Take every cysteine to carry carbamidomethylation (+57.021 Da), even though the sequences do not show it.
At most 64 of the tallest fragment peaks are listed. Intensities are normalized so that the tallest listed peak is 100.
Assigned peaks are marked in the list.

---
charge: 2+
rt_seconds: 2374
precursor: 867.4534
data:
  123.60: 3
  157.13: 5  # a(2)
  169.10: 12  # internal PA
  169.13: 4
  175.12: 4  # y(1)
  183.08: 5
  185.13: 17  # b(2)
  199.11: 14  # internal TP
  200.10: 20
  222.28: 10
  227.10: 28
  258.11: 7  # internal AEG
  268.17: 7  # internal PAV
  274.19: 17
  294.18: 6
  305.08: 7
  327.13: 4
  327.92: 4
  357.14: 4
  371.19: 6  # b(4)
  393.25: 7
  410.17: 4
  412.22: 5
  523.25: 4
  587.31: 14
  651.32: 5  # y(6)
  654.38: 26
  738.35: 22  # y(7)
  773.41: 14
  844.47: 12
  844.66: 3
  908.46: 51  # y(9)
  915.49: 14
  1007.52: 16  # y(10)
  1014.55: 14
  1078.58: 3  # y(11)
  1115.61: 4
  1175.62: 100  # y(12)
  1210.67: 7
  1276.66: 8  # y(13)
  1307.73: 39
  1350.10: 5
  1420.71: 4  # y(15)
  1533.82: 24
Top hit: IAEGSTPAVGISASNFGR 90%
Modifications: none | Calculated mass: 1732.8744 Da | Organism: Sordaria macrospora | Observed mass: 1732.892 Da | Order not shown by the fragments: I1-A2, G10-I11, A13-G17
Looks chimeric with: AQPEPPVVAASVPSEVR, charge 2, m/z 866.97; its peaks: b(2) 200.10, y(2) 274.19, y(5) 587.31, y(9) 915.49, y(10) 1014.55, y(12) 1210.67, y(13) 1307.73, y(15) 1533.82

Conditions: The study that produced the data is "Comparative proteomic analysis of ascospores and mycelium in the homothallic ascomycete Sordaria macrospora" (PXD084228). The specimen is from Sordaria macrospora. Enzymatic digestion was performed using trypsin. Which instrument and fragmentation? Q Exactive HF and HCD.